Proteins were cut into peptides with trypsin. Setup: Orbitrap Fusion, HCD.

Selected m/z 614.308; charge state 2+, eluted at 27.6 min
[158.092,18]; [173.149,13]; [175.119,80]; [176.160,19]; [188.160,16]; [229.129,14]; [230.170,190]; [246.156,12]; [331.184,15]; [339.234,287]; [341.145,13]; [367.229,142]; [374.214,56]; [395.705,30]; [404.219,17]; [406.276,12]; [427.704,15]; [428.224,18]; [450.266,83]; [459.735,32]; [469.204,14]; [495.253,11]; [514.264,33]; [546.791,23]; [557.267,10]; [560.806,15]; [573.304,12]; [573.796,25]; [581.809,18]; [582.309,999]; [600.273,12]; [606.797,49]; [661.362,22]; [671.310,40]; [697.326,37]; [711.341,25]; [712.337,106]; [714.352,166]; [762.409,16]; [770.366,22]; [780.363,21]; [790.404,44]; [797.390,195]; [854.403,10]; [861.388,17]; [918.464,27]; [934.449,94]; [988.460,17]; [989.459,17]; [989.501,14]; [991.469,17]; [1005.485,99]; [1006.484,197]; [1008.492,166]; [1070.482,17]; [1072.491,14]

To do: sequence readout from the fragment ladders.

A neutral mass of 1226.601 Da follows from the precursor at m/z 614.308 with charge 2+.

The y ions, taken from the C-terminus, build up from water plus a proton (19.018):
y1 175.119: +156.101 = R
y2 246.156: +71.037 = A
y3 374.214: +128.058 = Q
y(n) 714.352: +340.138 = an unresolved gap
y(n) 861.388: +147.036 = M(+15.99)
Interval from the last y ion to the full peptide (MH+): 366.22 = H with the terminal +229.16

The b series goes from the N-terminus, and its starting value is a proton (1.007):
b1 367.229: +366.222 = H with the terminal +229.16
b2 514.264: +147.035 = M(+15.99)
b(n) 854.403: +340.139 = an unresolved gap
Subtracting water and the last b ion from MH+: 355.20 = an unresolved gap

Sequence with mass gaps: (+229.16)-HM(+15.99)[340.139 Da]QAR.

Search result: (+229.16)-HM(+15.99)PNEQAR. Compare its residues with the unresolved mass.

PNE accounts for the 340.139 gap (calc. 340.138).
Its calculated mass is 1226.603 Da, and the precursor gives 1226.601.

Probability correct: 99%
Assignments:
| m/z | ion |
|---|---|
| 175.119 | y1 |
| 246.156 | y2 |
| 374.214 | y3 |
| 714.352 | y6 |
| 861.388 | y7 |
| 367.229 | b1 |
| 514.264 | b2 |
| 854.403 | b5 |
| 427.704 | b5^2 |
| 158.092 | y1-NH3 |
| 229.129 | y2-NH3 |
| 600.273 | y5-NH3 |
| 697.326 | y6-NH3 |
| 797.390 | y7-CH4SO |
| 450.266 | b2-CH4SO |
| 661.362 | b4-CH4SO |
| 790.404 | b5-CH4SO |
| 918.464 | b6-CH4SO |
| 989.501 | b7-CH4SO |
| 339.234 | a1 |
| 582.309 | p-CH4SO^2 |
| 341.145 | PNE internal |
| 469.204 | PNEQ internal |
| 230.170 | whole tag |